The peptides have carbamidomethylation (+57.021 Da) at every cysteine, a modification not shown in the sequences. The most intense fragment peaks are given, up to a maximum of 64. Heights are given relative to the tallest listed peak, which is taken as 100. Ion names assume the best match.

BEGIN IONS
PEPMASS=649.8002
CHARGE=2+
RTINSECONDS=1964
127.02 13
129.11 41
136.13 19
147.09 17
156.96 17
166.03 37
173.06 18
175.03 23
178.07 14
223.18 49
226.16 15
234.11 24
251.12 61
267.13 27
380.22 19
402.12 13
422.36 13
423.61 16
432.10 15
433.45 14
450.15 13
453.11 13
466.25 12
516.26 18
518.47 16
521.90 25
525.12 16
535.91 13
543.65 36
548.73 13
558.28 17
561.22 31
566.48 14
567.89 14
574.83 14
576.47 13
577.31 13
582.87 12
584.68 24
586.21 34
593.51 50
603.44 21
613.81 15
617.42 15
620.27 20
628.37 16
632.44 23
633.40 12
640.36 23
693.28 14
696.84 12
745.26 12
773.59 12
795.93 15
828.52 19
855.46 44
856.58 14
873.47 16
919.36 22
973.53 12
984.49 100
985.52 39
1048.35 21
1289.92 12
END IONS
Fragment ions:
m/z 175.03: y1 +R
m/z 586.21: y4 +YTF
m/z 919.36: y7 +GM(ox)E
m/z 1048.35: y8 +E
m/z 593.51: y9^2+ +H
m/z 251.12: b2 +LH
m/z 380.22: b3 +E
m/z 223.18: a2
m/z 136.13: Y immonium
Candidate: LHEGM(ox)EYTFR - 0.99
PTMs: oxidation on M5
Theoretical neutral mass: 1297.5761 Da
Intensity explained: 22%
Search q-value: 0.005
Precursor neutral mass: 1297.586 Da
Stretches of unproven order: G4-E6, Y7-F9

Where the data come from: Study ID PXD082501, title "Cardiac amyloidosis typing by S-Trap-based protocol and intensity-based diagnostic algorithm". Derived from Homo sapiens. The proteins were cleaved with trypsin. Fragmentation was carried out by HCD, with Orbitrap Fusion as the instrument. Fragments were measured at unit resolution, so match them within 0.5 m/z.